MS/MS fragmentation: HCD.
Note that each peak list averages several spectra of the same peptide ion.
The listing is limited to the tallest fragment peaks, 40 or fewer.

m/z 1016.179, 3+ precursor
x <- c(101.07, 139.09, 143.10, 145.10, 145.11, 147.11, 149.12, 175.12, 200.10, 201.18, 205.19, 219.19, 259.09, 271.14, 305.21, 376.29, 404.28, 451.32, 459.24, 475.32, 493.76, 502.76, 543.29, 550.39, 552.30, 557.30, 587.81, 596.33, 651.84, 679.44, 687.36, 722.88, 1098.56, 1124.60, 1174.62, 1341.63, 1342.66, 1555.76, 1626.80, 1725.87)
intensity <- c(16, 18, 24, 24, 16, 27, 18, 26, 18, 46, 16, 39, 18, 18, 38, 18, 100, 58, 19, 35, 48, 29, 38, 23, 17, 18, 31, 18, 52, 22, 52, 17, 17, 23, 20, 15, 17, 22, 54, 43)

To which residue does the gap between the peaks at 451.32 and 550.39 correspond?
The step is 99.07; valine (V) has residue mass 99.07 and matches it.

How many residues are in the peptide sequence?
22 residues long.

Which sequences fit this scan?
[iTRAQ8plex]-HDVNFSVAQAAMEAFGDC[Carbamidomethyl]IEVK[iTRAQ8plex] [near certain, 99%]

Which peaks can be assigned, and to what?
101.07 -> immonium Q | 200.10 -> int(AQ) | 271.14 -> int(AQA) | 305.21 -> intact tag | 451.32 -> y1 | 459.24 -> b5(2+) | 493.76 -> b6-H2O(2+) | 502.76 -> b6(2+) | 543.29 -> b7-H2O(2+) | 550.39 -> y2 | 552.30 -> b7(2+) | 557.30 -> b2 | 587.81 -> b8(2+) | 651.84 -> b9(2+) | 679.44 -> y3 | 687.36 -> b10(2+) | 722.88 -> b11(2+) | 1124.60 -> y7 | 1174.62 -> b8

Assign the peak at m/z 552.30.
mz=552.30; ion=b7(2+); description=the first 7 residues (HDVNFSV), charge 2+

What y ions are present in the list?
y1, y2, y3 and y7.

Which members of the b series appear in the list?
b2, b5, b6, b7, b8, b9, b10 and b11.